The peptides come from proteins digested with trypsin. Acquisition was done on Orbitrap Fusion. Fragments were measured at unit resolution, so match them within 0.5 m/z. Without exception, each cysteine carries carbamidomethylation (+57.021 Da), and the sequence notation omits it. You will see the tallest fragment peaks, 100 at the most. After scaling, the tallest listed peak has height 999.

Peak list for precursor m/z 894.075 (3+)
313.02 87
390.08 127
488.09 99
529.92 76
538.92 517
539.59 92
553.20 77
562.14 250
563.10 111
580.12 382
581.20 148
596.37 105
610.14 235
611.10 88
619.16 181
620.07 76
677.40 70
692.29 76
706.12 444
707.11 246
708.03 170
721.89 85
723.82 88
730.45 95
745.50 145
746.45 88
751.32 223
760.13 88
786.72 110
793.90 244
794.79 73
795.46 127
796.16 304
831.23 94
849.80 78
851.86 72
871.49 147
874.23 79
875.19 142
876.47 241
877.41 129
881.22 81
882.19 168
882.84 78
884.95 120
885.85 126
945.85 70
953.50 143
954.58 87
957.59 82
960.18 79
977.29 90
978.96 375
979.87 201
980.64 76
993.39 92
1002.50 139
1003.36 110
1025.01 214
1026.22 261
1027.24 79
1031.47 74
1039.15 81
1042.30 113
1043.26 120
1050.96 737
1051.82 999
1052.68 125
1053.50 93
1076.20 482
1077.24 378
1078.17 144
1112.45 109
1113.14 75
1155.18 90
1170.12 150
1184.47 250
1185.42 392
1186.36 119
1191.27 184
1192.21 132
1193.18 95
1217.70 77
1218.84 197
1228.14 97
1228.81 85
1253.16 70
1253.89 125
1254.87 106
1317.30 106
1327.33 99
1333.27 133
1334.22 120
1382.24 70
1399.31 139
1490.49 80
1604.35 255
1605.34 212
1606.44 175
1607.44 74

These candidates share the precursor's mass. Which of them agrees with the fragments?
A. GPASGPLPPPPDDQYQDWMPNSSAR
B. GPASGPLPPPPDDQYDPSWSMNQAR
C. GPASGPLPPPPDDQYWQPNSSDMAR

B
Matches (b and y ions) = 11 for A, 18 for B and 12 for C.

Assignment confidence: 0.99
Annotated peaks: {"y4+": 488.09, "y5+": 619.16, "y6+": 706.12, "y9+": 1076.20, "y9++": 538.92, "y10+": 1191.27, "y17++": 1002.50, "y18++": 1050.96, "y21++": 1184.47, "y22++": 1228.14, "b4+": 313.02, "b7+": 580.12, "b15++": 745.50, "b16+": 1604.35, "b20++": 1031.47, "b23++": 1217.70, "y7-H2O+": 874.23, "y7-NH3+": 875.19, "b7-H2O+": 562.14, "b16-H2O++": 793.90, "b18-H2O++": 885.85, "b19-H2O++ or y8+": 978.96, "b7-H2O+ 13C": 563.10, "b7+ 13C": 581.20, "y5+ 13C": 620.07, "y6+ 13C": 707.11, "y9+ 13C": 1077.24, "y10+ 13C": 1192.21, "b16+ 13C": 1605.34}